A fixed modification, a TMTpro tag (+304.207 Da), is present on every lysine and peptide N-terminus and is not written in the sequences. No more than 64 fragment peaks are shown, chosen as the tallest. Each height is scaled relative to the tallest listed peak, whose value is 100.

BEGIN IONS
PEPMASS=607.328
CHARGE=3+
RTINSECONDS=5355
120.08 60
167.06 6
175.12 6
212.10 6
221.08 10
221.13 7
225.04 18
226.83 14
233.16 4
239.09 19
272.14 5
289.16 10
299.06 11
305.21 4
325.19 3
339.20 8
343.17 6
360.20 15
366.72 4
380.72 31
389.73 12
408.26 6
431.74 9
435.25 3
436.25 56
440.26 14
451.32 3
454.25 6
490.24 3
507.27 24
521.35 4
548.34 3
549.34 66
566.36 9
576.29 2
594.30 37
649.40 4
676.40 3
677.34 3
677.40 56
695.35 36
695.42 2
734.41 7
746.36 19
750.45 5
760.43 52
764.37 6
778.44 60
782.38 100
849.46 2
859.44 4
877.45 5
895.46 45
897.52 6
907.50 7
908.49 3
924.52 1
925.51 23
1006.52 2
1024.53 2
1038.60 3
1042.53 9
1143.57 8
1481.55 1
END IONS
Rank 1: MLQTFLSTSFAGGR
Conf.: 0.65
Runners-up: MIQTFLSTSFAGGR (prob. 0.30)
Neutral mass: 1818.962 Da
Peak identities (top candidate): {"immonium F": 120.08, "y_1": 175.12, "y_3-17": 272.14, "y_3": 289.16, "whole tag": 305.21, "y_4-17": 343.17, "y_4": 360.20, "a_1": 408.26, "b_1": 436.25, "y_5-17": 490.24, "y_5": 507.27, "a_2": 521.35, "b_2": 549.34, "y_6-18": 576.29, "y_6": 594.30, "a_3": 649.40, "y_7-18": 677.34, "b_3": 677.40, "y_7": 695.35, "a_4": 750.45, "b_4-18": 760.43, "y_8-18": 764.37, "b_4": 778.44, "y_8": 782.38, "y_9-18": 877.45, "y_9": 895.46, "a_5": 897.52, "b_5-18": 907.50, "b_5-17": 908.49, "b_5": 925.51, "y_10-18": 1024.53, "b_6": 1038.60, "y_10": 1042.53, "y_11": 1143.57}

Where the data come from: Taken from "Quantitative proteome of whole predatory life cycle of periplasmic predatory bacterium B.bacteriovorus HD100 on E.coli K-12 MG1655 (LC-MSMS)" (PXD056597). The sample was sourced from Bdellovibrio bacteriovorus HD100. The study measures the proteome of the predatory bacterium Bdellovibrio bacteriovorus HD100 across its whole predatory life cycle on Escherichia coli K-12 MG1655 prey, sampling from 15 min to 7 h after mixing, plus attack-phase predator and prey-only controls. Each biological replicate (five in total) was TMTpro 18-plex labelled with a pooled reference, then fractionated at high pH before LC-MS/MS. Sample conditions: strain: HD100 and K-12 MG1655; material: cell pellet; genotype: wild type; medium: Ca/HEPES buffer. Digestion enzyme: trypsin. MS instrument: Orbitrap Fusion Lumos.